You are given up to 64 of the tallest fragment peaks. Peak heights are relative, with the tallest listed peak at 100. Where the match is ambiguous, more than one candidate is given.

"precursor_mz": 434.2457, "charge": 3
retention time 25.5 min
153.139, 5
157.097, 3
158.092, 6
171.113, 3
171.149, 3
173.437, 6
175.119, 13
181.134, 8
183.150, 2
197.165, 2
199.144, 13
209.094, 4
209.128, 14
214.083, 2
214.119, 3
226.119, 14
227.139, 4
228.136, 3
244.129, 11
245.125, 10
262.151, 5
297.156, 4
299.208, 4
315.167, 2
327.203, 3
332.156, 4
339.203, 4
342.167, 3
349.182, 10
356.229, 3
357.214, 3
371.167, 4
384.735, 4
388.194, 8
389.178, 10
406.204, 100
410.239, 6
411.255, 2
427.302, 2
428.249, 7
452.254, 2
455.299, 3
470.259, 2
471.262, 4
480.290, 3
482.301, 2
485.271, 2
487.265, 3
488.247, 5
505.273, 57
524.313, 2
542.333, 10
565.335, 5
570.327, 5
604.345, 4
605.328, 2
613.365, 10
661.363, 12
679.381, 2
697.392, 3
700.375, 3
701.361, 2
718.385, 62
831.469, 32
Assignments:
- 175.119: y1
- 262.151: y2
- 349.182: y3
- 406.204: y4
- 505.273: y5
- 604.345: y6
- 661.363: y7
- 718.385: y8
- 831.469: y9
- 480.290: y10++
- 227.139: b2
- 342.167: b3
- 470.259: b4
- 697.392: b7
- 158.092: y1-NH3
- 245.125: y2-NH3
- 332.156: y3-NH3
- 388.194: y4-H2O
- 389.178: y4-NH3
- 487.265: y5-H2O
- 488.247: y5-NH3
- 700.375: y8-H2O
- 701.361: y8-NH3
- 209.128: b2-H2O
- 452.254: b4-H2O
- 565.335: b5-H2O
- 679.381: b7-H2O
- 199.144: a2
- 157.097: int. GV
- 171.113: int. LG
- 214.119: int. GGV
- 228.136: int. LGG
- 244.129: int. DK
- 299.208: int. KLG
- 315.167: int. ADK
- 327.203: int. LGGV
- 356.229: int. KLGG
- 357.214: int. DKL
- 428.249: int. ADKL
Top candidate: (+42.01)-LADKLGGVVGSSR 0.90
Mods: acetylation on the N-terminus | Theoretical neutral mass: 1299.7147 Da | Share of listed intensity explained: 80% | Bonds covered: 11 of 12 | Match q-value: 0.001 | Organism: Clostridioides difficile

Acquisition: Species: Clostridioides difficile 630. Recorded for this sample: strain: 630; material: cell lysate; extract: RNA-bait pull-down eluate (streptavidin beads). The protein sample was treated with trypsin for digestion. Measured on Orbitrap Fusion (HCD).